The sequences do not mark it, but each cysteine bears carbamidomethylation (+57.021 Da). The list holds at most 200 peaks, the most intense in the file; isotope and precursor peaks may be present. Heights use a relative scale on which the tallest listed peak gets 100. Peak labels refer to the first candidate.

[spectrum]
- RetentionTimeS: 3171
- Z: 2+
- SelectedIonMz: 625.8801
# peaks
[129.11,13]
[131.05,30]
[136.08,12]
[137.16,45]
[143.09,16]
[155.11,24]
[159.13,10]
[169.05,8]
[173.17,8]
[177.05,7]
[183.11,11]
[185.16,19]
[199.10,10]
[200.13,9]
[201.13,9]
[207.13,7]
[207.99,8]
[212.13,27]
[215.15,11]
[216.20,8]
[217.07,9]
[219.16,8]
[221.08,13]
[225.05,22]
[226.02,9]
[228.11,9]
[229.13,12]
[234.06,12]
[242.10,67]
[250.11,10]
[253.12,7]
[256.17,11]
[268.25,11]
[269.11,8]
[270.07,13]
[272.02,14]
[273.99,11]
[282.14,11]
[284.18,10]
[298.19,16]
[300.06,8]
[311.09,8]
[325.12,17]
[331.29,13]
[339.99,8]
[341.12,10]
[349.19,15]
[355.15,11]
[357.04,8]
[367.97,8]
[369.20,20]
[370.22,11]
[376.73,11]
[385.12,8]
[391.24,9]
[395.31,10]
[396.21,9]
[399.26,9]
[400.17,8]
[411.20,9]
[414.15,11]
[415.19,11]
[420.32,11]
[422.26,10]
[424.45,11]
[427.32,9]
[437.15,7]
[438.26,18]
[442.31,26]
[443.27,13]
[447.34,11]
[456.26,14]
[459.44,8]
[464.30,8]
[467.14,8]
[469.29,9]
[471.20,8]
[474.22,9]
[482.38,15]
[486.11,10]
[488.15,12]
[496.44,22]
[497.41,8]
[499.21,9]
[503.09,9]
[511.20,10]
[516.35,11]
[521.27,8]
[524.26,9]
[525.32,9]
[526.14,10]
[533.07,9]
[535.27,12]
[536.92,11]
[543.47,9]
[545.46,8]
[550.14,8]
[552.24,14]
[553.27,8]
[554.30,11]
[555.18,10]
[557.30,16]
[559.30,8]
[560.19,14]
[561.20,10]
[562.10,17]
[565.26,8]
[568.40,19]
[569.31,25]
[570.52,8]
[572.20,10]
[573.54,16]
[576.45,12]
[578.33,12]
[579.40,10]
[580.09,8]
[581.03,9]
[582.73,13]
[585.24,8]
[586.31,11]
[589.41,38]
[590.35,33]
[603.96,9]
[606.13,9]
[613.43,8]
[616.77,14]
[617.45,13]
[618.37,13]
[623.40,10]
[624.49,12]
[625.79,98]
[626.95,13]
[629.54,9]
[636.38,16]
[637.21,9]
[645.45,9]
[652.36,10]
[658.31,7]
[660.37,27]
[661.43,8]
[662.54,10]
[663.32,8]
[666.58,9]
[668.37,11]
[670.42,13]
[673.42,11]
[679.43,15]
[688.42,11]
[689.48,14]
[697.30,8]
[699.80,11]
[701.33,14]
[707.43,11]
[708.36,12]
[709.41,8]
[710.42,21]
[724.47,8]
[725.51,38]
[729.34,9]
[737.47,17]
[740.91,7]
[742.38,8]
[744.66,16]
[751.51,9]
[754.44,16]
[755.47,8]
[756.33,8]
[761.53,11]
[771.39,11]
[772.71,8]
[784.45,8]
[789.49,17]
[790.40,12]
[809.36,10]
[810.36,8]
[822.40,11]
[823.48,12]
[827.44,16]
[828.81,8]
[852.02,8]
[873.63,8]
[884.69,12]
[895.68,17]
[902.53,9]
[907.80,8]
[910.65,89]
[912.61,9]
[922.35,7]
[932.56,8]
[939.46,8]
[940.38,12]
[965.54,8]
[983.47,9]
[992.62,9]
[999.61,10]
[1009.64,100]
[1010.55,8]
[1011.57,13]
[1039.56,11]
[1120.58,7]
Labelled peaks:
155.11: y1+
268.25: y2+
369.20: y3+
482.38: y4+
569.31: y5+
668.37: y6+
725.51: y7+
910.65: y9+
1009.64: y10+
242.10: b2+
341.12: b3+
983.47: b10+
137.16: y1-H2O+
1120.58: y11-NH3+
565.26: b6-H2O+
965.54: b10-H2O+
1010.55: y10+ iso1
Candidate peptides: {"LQVGQGVSLTLK(+8)": 0.99}
PTMs: a heavy SILAC label on K12 | Formula: C49[13C]6H99N13[15N]2O17 | Mass error: -2.3 ppm | Explained intensity: 19% | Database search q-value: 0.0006 | Protein: Protein RRP5 homolog (PDCD11, Q14690) | Position in protein: 970-981 | Organism: Homo sapiens | Measured neutral mass: 1249.746 Da

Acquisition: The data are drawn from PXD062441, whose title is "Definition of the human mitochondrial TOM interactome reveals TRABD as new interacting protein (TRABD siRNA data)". Species: Homo sapiens. Protein digestion was performed with trypsin. Data were collected with HCD fragmentation on Orbitrap Ascend. Fragment masses are of low resolution, good to about 0.5 m/z.